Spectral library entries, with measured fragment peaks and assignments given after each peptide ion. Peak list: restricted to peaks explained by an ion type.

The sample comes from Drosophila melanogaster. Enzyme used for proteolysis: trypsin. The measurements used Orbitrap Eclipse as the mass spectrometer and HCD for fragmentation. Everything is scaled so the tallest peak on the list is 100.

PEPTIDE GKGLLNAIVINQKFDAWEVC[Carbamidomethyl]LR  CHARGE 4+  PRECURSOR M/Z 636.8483
159.091 67 imm W
175.119 67 y1
327.201 19 internal-VIN
431.203 20 y3-17
448.232 57 y3
547.301 69 y4
654.393 70 b7
676.342 100 y5
774.865 21 y12-17^2+
783.373 23 y12^2+
839.922 31 y13^2+
862.425 26 y6
866.544 46 b9
889.456 21 y14^2+
1048.492 29 y8
1195.556 58 y9
Confidence: near certain

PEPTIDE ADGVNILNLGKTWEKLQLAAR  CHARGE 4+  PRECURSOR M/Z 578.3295
159.076 14 a2
159.092 9 imm W
175.119 14 y1
186.124 8 internal-GK
187.071 23 b2
200.139 48 internal-NI-28
228.134 31 internal-NI
244.093 21 b3
271.141 15 internal-GVN
317.194 9 y3
341.218 11 internal-NIL
384.225 5 internal-GVNI
430.278 15 y4
543.320 10 y14^3+
557.822 6 y9^2+
558.336 28 y5
581.009 20 y15^3+
608.346 17 y10^2+
618.705 9 y16^3+
656.719 20 y17^3+
671.420 28 y6
672.393 6 y11^2+
700.905 47 y12^2+
708.749 7 y19^3+
757.447 33 y13^2+
799.515 17 y7
805.956 13 y14-17^2+
814.468 69 y14^2+
862.494 20 y15-17^2+
871.010 100 y15^2+
927.552 14 y16^2+
928.557 20 y8
984.573 17 y17^2+
1114.637 19 y9
1215.685 27 y10
1400.801 10 y12
Confidence: near certain

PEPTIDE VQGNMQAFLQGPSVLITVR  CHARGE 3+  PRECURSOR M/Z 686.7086
173.128 20 internal-TV-28
175.119 36 y1
187.107 13 internal-SV
187.144 13 internal-IT-28
197.129 21 internal-IT-18
199.180 14 internal-LI-28
200.139 26 a2
201.123 30 internal-TV
215.139 21 internal-IT
227.175 14 internal-LI
228.134 37 b2
242.150 17 internal-LQ
375.235 14 y3
442.781 16 y8^2+
488.318 32 y4
526.316 14 y10-18^2+
601.403 46 y5
700.473 16 y6
729.333 20 b7
787.501 19 y7
859.376 17 b8-17
876.401 13 b8
884.554 62 y8
941.576 100 y9
1052.604 14 y10-17
1069.633 36 y10
1182.720 13 y11
Confidence: near certain

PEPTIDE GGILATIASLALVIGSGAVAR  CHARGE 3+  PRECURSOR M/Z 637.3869
175.119 5 y1
185.128 2 internal-LA
185.165 5 internal-LV-28
200.139 3 a3
213.160 3 internal-LV
228.134 17 b3
246.156 3 y2
254.150 3 internal-IAS-18
272.161 3 internal-IAS
299.172 7 internal-GAVA
313.223 4 a4
341.218 6 b4
343.197 2 internal-ASLA
345.223 3 y3
384.261 6 a5
412.255 6 b5
416.261 4 y4
473.283 15 y5
495.292 6 b6-18
513.303 3 b6
560.315 23 y6
599.325 4 y7-18
608.376 6 b7-18
617.336 100 y7
679.413 3 b8-18
712.409 3 y8-18
730.420 65 y8
766.445 4 b9-18
829.488 25 y9
879.529 5 b10-18
942.571 13 y10
950.565 11 b11-18
968.576 8 b11
1013.608 11 y11
1063.649 7 b12-18
1081.659 4 b12
1213.725 3 y13
1284.763 3 y14
Confidence: near certain